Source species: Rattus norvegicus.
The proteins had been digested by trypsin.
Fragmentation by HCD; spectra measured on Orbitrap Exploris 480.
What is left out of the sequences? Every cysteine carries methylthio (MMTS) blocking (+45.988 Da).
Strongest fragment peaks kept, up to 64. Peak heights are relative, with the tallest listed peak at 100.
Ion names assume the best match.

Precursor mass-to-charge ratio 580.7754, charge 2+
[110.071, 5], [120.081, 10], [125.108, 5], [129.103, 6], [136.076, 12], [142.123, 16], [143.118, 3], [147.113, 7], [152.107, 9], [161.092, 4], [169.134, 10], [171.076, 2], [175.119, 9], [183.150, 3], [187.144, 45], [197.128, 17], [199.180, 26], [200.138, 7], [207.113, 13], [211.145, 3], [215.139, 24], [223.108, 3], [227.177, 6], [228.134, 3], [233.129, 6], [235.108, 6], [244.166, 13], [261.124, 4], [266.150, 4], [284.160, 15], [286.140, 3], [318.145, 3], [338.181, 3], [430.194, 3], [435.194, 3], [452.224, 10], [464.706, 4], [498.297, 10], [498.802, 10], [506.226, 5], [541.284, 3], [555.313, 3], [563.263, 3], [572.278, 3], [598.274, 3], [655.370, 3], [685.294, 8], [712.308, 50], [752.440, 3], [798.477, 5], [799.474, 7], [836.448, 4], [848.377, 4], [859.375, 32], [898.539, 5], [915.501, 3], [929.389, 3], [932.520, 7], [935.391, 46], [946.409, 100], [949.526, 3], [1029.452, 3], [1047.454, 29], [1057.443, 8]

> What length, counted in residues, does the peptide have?
A total of 9 residues.

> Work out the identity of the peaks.
175.119 y1 +R
338.181 y2 +Y
452.224 y3 +N
712.308 y5 +ME
859.375 y6 +F
430.194 y6++
946.409 y7 +S
1047.454 y8 +T
215.139 b2 +LT
435.194 y3-NH3
563.263 y4-H2O
929.389 y7-NH3
464.706 y7-H2O++
1029.452 y8-H2O
197.128 b2-H2O
284.160 b3-H2O
187.144 a2
207.113 int. SF-CO
235.108 int. SF
120.081 imm F
136.076 imm Y

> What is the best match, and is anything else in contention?
LTSFMENYR (confident)